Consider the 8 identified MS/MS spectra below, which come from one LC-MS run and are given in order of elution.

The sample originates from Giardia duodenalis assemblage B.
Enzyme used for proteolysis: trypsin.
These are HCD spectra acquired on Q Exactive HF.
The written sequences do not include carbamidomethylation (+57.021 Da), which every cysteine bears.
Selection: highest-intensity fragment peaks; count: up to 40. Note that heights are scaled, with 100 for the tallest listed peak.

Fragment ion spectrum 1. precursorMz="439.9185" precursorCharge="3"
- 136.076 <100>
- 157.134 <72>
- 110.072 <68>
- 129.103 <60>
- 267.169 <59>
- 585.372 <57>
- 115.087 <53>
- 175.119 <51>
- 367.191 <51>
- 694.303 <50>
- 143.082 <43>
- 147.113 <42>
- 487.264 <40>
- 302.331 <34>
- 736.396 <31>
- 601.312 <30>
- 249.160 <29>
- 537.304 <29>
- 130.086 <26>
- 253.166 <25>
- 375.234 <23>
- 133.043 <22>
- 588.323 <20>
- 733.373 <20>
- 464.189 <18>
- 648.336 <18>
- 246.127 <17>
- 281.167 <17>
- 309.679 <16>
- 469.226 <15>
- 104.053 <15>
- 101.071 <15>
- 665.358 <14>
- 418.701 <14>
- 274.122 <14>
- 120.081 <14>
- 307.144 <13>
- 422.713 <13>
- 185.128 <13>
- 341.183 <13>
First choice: LRPGHGDPITVR
P(correct): 90%
What each peak is: 110.072 = imm H; 175.119 = y1; 253.166 = b2-NH3; 281.167 = b5(2+); 309.679 = b6(2+); 367.191 = b7(2+); 375.234 = y3; 464.189 = internal PGHGD; 585.372 = y5; 733.373 = b7

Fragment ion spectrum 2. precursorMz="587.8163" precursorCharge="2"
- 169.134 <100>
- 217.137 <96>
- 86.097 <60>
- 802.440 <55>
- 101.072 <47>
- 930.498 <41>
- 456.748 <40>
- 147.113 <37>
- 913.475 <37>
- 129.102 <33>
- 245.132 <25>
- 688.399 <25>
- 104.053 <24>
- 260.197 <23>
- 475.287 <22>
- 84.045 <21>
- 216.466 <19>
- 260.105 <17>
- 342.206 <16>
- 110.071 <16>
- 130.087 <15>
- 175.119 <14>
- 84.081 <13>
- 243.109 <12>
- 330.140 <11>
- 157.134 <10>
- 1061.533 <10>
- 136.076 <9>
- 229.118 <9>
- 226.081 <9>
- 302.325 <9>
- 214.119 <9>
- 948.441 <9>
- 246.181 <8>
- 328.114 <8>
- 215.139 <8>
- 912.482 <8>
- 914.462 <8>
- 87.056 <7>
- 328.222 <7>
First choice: LMQNVNSQIK
P(correct): 99%
What each peak is: 84.045 = imm Q-NH3; 84.081 = imm K-NH3; 86.097 = imm L/I; 87.056 = imm N; 101.072 = imm Q; 104.053 = imm M; 129.102 = y1-H2O; 130.087 = y1-NH3; 147.113 = y1; 214.119 = internal NV; 217.137 = a2; 243.109 = internal QN; 245.132 = b2; 260.105 = internal MQ; 260.197 = y2; 330.140 = internal NSQ; 456.748 = y8-H2O(2+); 475.287 = y4; 688.399 = y6; 802.440 = y7; 912.482 = y8-H2O; 913.475 = y8-NH3; 930.498 = y8; 1061.533 = y9

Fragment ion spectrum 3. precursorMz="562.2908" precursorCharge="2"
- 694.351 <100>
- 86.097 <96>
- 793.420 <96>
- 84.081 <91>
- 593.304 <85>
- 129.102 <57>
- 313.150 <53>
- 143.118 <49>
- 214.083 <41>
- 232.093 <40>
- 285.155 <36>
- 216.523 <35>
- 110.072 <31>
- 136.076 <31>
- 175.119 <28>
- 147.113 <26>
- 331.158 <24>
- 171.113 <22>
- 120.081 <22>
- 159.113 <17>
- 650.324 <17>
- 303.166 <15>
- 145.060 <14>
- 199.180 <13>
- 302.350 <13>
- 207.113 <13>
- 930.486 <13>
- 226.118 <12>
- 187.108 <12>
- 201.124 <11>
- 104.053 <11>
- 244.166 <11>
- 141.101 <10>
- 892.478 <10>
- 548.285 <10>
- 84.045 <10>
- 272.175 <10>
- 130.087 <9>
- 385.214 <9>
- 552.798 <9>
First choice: SGSVVTPSFSR
P(correct): 99%
What each peak is: 120.081 = imm F; 145.060 = b2; 159.113 = internal SV-CO; 175.119 = y1; 187.108 = internal SV; 201.124 = internal VT; 214.083 = b3-H2O; 232.093 = b3; 303.166 = a4; 313.150 = b4-H2O; 331.158 = b4; 593.304 = y5; 694.351 = y6; 793.420 = y7

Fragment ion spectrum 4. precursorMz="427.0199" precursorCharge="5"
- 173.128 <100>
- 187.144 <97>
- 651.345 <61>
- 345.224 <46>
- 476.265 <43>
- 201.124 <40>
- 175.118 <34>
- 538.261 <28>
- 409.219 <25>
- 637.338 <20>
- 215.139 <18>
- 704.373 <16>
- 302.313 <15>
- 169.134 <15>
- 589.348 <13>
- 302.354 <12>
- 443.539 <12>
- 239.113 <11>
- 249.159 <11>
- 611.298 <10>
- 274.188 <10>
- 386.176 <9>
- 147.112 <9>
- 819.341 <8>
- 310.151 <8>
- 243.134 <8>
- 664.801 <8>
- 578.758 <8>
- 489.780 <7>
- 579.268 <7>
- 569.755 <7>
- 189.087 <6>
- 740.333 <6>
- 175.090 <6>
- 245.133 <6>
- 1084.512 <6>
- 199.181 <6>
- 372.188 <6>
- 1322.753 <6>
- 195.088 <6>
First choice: TIATHSLSVHGDHADIMAVR
P(correct): 90%
What each peak is: 175.118 = y1; 187.144 = a2; 215.139 = b2; 274.188 = y2; 310.151 = internal ATH; 345.224 = y3; 476.265 = y4; 589.348 = y5; 611.298 = y11(2+); 704.373 = y6; 1084.512 = y10

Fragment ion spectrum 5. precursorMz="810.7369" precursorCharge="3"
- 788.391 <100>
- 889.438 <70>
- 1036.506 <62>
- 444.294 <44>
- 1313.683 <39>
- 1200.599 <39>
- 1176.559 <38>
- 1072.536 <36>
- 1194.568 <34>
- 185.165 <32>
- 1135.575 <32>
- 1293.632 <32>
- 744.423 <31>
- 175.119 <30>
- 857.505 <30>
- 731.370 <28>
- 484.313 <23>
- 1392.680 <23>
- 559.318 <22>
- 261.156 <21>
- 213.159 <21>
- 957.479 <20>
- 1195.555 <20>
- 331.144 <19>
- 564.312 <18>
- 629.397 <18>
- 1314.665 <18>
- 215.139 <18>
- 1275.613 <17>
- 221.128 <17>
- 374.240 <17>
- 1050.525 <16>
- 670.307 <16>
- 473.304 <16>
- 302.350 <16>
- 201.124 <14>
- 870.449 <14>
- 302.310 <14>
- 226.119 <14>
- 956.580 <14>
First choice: VACSVEGDSLVIQTTGYEFAKR
P(correct): 90%
What each peak is: 175.119 = y1; 331.144 = b3; 870.449 = y7; 957.479 = y17(2+); 1050.525 = y19(2+); 1072.536 = y9; 1200.599 = y10; 1313.683 = y11

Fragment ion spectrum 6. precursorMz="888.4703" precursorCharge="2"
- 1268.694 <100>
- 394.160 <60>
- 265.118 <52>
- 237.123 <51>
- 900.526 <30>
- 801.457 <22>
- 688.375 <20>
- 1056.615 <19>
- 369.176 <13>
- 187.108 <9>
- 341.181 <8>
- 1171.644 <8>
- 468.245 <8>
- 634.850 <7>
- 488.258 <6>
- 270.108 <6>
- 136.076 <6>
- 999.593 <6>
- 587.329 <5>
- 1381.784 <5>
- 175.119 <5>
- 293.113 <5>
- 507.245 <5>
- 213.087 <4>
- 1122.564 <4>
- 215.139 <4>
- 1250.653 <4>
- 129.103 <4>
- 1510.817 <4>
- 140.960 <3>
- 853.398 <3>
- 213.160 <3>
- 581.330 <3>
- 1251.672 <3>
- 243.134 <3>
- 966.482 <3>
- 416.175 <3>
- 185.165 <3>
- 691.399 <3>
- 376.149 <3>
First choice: TYELPDGVVITVNQAR via the M+1 peak
P(correct): 90%
What each peak is: 136.076 = imm Y; 175.119 = y1; 185.165 = internal VI-CO; 213.087 = internal PD; 213.160 = internal VI; 215.139 = internal IT; 237.123 = a2; 243.134 = internal EL; 265.118 = b2; 270.108 = internal PDG; 293.113 = internal YE; 369.176 = internal PDGV; 376.149 = b3-H2O; 394.160 = b3; 468.245 = internal PDGVV; 488.258 = y4; 507.245 = b4; 581.330 = internal PDGVVI; 587.329 = y5; 634.850 = y12(2+); 688.375 = y6; 691.399 = y13(2+); 801.457 = y7; 900.526 = y8; 999.593 = y9; 1056.615 = y10; 1171.644 = y11; 1251.672 = y12-NH3; 1268.694 = y12; 1381.784 = y13; 1510.817 = y14

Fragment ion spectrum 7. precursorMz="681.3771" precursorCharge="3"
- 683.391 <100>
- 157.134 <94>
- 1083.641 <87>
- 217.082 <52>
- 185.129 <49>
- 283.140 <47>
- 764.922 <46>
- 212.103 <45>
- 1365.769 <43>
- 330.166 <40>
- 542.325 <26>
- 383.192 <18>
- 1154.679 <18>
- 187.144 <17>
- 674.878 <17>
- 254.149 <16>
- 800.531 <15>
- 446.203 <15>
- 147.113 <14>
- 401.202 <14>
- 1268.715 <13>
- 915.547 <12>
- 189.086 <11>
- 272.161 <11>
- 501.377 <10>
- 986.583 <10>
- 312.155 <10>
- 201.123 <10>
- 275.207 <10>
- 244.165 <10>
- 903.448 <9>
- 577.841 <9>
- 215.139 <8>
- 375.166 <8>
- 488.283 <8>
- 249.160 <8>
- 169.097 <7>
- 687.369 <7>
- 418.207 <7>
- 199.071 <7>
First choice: ALSEIYPNAPADALDLLKK
P(correct): 99%
What each peak is: 147.113 = y1; 157.134 = a2; 169.097 = internal AP; 185.129 = b2; 189.086 = internal SE-CO; 199.071 = internal SE-H2O; 201.123 = internal LS; 212.103 = internal PN; 217.082 = internal SE; 244.165 = a3; 254.149 = b3-H2O; 272.161 = b3; 275.207 = y2; 283.140 = internal PNA; 312.155 = internal LSE-H2O; 330.166 = internal LSE; 375.166 = internal YPN; 383.192 = b4-H2O; 401.202 = b4; 446.203 = internal YPNA; 501.377 = y4; 542.325 = y10(2+); 577.841 = y11(2+); 674.878 = y13-NH3(2+); 683.391 = y13(2+); 764.922 = y14(2+); 800.531 = y7; 915.547 = y8; 986.583 = y9; 1083.641 = y10; 1154.679 = y11; 1268.715 = y12; 1365.769 = y13

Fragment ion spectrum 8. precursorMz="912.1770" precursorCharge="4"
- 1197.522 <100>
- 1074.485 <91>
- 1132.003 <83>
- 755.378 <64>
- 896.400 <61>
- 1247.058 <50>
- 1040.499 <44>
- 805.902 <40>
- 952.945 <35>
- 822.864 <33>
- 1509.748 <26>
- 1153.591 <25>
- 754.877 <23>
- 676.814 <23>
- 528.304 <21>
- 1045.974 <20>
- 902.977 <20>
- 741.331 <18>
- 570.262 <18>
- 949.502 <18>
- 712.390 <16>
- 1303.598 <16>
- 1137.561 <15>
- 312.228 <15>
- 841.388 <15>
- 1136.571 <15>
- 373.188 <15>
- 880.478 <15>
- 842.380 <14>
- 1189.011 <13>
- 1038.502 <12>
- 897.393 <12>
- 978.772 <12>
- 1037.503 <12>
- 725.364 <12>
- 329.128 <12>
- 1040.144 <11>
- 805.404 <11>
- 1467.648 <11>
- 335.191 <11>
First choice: VVLTDPSPACIVMDGGEIFYEGEPIDRDEHER
P(correct): 99%
What each peak is: 312.228 = b3; 329.128 = internal PAC; 373.188 = internal CIV; 528.304 = b5; 570.262 = y4; 676.814 = y11(2+); 712.390 = b7; 741.331 = y12(2+); 822.864 = y13(2+); 841.388 = y6; 880.478 = b9; 896.400 = y14(2+); 952.945 = y15(2+); 978.772 = y25(3+); 1040.144 = y27(3+); 1040.499 = b10; 1045.974 = y17(2+); 1074.485 = y18(2+); 1132.003 = y19(2+); 1153.591 = b11; 1189.011 = y20-NH3(2+); 1197.522 = y20(2+); 1247.058 = y21(2+); 1303.598 = y22(2+); 1467.648 = y25(2+)